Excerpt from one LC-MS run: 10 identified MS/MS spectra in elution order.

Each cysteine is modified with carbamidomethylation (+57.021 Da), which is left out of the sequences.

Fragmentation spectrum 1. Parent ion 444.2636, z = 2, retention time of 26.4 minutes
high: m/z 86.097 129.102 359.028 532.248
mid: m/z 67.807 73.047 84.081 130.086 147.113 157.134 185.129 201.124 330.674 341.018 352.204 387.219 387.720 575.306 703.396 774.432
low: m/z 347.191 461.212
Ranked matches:
* IAKEVAEK 98%
Neutral mass: 886.513 Da
Order not shown by the fragments: E4-V5, A6-E7
Fragment ions:
84.08  imm(K-NH3)
86.10  imm(L/I)
129.10  y1-H2O
130.09  y1-NH3
147.11  y1
157.13  a2
185.13  b2
347.19  y3
352.20  y6 2+
387.72  y7 2+
575.31  y5
703.40  y6
774.43  y7

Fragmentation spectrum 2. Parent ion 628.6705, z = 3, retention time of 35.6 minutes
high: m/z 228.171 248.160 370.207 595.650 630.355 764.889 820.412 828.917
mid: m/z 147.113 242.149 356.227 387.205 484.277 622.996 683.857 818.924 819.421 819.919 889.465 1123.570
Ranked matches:
* VKQYKNPHNGEVIETK 90%
Neutral mass: 1882.990 Da
Order not shown by the fragments: Y4-N6, P7-H8, N9-E14
Fragment ions:
147.11  y1
228.17  b2
248.16  y2
356.23  b3
595.65  y15 3+
623.00  precursor-NH3 3+
630.36  b5-NH3
764.89  y13 2+
818.92  b14 2+
819.42  b14 2+ iso1
819.92  y14-H2O 2+
820.41  y14-NH3 2+
828.92  y14 2+
889.47  y8
1123.57  y10

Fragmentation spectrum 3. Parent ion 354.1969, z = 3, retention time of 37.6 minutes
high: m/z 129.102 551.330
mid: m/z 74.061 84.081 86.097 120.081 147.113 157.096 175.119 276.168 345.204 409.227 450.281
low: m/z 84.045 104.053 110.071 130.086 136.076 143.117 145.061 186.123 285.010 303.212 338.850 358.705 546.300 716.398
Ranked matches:
* SGVTGIARGDK 99%
Neutral mass: 1059.569 Da
Order not shown by the fragments: S1-G2, G5-I6, A7-D10
Fragment ions:
74.06  y1 2+
84.08  imm(K-NH3)
86.10  imm(L/I)
129.10  y1-H2O
130.09  y1-NH3
145.06  b2
147.11  y1
358.71  y7 2+
409.23  y8 2+
546.30  y5
716.40  y7

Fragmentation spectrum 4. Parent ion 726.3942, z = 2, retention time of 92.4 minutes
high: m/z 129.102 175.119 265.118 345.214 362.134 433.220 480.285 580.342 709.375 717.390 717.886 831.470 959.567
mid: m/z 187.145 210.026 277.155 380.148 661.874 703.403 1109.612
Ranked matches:
* EYSIKQNLTTVR 99%
Neutral mass: 1450.774 Da
Order not shown by the fragments: N7-V11
Fragment ions:
175.12  y1
265.12  a2
362.13  b3-H2O
380.15  b3
480.29  y8 2+
580.34  y10 2+
661.87  y11 2+
703.40  y6
717.39  precursor-H2O 2+
717.89  precursor-NH3 2+
831.47  y7
959.57  y8

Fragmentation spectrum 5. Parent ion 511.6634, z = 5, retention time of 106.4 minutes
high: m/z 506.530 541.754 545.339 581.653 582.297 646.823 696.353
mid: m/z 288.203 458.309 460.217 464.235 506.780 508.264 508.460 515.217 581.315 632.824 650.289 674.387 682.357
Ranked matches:
* GRDGETRFYPLVHNTHESGILR 90%
Neutral mass: 2553.281 Da
Order not shown by the fragments: G1-E5, T6-F8, P10-L11, H13-H16, G19-I20, L21-R22
Fragment ions:
288.20  y2
458.31  y4
460.22  b8 2+
508.26  precursor-NH3 5+
508.46  precursor-NH3 5+ iso1
515.22  b5
541.75  b9 2+
545.34  y5
582.30  y10 2+
646.82  b11 2+
674.39  y6
696.35  b12 2+

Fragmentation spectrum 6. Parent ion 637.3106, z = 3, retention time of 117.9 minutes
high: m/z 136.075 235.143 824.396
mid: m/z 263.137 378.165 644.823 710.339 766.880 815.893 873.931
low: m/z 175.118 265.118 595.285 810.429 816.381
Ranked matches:
* YVDLMVNEETRHTFR 99%
Neutral mass: 1908.910 Da
Order not shown by the fragments: N7-F14
Fragment ions:
136.08  imm(Y)
175.12  y1
235.14  a2
263.14  b2
378.17  b3
595.29  y9 2+
644.82  y10 2+
710.34  y11 2+
766.88  y12 2+
824.40  y13 2+
873.93  y14 2+

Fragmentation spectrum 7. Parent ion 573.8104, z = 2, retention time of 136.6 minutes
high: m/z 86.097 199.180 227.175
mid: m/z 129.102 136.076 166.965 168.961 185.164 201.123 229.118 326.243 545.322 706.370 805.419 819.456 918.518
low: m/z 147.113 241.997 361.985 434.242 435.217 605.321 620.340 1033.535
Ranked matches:
* LDIGQSVTWK 99%
Neutral mass: 1145.606 Da
Order not shown by the fragments: G4-Q5, S6-V7, T8-W9
Fragment ions:
86.10  imm(L/I)
129.10  y1-H2O
147.11  y1
201.12  a2
229.12  b2
434.24  y3
620.34  y5
805.42  y7
1033.54  y9

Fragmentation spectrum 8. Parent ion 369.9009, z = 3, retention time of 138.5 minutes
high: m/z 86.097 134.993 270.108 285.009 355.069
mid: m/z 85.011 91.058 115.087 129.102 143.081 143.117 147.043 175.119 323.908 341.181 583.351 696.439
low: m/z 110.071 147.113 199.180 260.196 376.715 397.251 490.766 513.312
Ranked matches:
* AAGVLLSVHLK 99%
Neutral mass: 1106.681 Da
Order not shown by the fragments: G3-L5, S7-V8
Fragment ions:
86.10  imm(L/I)
110.07  imm(H)
115.09  a2
129.10  y1-H2O
143.08  b2
147.11  y1
260.20  y2
397.25  y3
583.35  y5
696.44  y6

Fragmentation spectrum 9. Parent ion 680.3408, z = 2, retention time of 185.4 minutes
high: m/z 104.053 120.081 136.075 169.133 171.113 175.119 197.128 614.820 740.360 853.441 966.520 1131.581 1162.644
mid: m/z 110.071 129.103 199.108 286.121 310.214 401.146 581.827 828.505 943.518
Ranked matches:
* MPGMDGLQLLER 99%
Neutral mass: 1358.667 Da
Order not shown by the fragments: D5-E11
Fragment ions:
104.05  imm(M)
175.12  y1
286.12  b3
401.15  internal-PGMD
614.82  y11 2+
943.52  y8
1131.58  y10

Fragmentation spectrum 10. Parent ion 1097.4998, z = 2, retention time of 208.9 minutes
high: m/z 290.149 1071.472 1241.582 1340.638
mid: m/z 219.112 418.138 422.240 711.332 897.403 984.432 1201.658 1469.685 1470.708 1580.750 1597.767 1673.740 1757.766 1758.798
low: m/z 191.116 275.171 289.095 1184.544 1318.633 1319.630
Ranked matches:
* FAAFCQEVGLSSWSSDFGAK 99%
Neutral mass: 2192.985 Da
Order not shown by the fragments: F1-A2, S14-D16, G18-K20
Fragment ions:
191.12  a2
219.11  b2
275.17  y3
289.10  internal-CQ
290.15  b3
418.14  internal-CQE
422.24  y4
711.33  y7
897.40  y8
984.43  y9
1071.47  y10
1184.54  y11
1241.58  y12
1340.64  y13
1469.69  y14
1580.75  y15-NH3
1597.77  y15
1757.77  y16

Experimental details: Organism of origin: Pseudomonas putida KT2440. Sample details: strain: PaW85 (KT2440 isogenic); material: whole cells; genotype: rluA deletion; medium: M9 glucose + casamino acids; time: mid-log phase. The proteins had been digested by trypsin. Recorded on LTQ Orbitrap XL.